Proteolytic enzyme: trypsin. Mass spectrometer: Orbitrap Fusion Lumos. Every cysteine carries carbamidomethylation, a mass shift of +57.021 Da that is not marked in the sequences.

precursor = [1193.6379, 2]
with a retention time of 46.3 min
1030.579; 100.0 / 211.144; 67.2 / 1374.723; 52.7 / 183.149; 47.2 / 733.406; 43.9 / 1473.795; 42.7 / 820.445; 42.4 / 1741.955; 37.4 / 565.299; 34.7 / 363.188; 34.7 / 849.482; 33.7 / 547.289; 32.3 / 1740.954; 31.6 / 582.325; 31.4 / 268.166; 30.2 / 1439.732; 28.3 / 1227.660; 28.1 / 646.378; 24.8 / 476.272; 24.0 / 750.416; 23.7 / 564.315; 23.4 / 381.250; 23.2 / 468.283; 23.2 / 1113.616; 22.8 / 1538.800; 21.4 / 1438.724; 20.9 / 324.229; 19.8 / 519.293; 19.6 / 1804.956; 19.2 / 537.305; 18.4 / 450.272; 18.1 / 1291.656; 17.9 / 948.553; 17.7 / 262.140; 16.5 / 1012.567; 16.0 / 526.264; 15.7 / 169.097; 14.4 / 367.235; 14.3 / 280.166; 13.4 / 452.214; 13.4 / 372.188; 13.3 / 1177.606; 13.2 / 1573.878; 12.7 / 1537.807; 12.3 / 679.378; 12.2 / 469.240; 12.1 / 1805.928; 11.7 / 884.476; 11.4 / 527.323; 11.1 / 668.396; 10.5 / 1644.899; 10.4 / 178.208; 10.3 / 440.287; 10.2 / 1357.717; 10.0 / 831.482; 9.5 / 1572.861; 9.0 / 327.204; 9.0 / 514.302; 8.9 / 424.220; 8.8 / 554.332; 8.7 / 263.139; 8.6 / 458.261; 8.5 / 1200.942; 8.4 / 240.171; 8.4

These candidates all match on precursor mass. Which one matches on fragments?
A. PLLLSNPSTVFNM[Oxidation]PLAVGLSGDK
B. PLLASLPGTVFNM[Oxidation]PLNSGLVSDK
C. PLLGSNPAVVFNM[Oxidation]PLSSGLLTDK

Answer: C (PLLGSNPAVVFNM[Oxidation]PLSSGLLTDK).

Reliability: 0.99
Matched peaks: 262.140: y2, 363.188: y3, 476.272: y4, 646.378: y6, 733.406: y7, 820.445: y8, 1030.579: y10, 1177.606: y11, 1291.656: y12, 1438.724: y13, 1537.807: y14, 1804.956: y17, 211.144: b2, 324.229: b3, 381.250: b4, 468.283: b5, 582.325: b6, 679.378: b7, 750.416: b8, 849.482: b9, 948.553: b10, 458.261: y4-18, 1012.567: y10-18, 1113.616: y11-64, 1227.660: y12-64, 1374.723: y13-64, 1473.795: y14-64, 1572.861: y15-64, 1740.954: y17-64, 450.272: b5-18, 564.315: b6-18, 565.299: b6-17, 183.149: a2, 440.287: a5, 554.332: a6, 169.097: PA internal, 268.166: PAV internal, 367.235: PAVV internal, 372.188: LGSN internal, 514.302: PAVVF internal, 1439.732: y13+i, 1538.800: y14+i, 1741.955: y17-64+i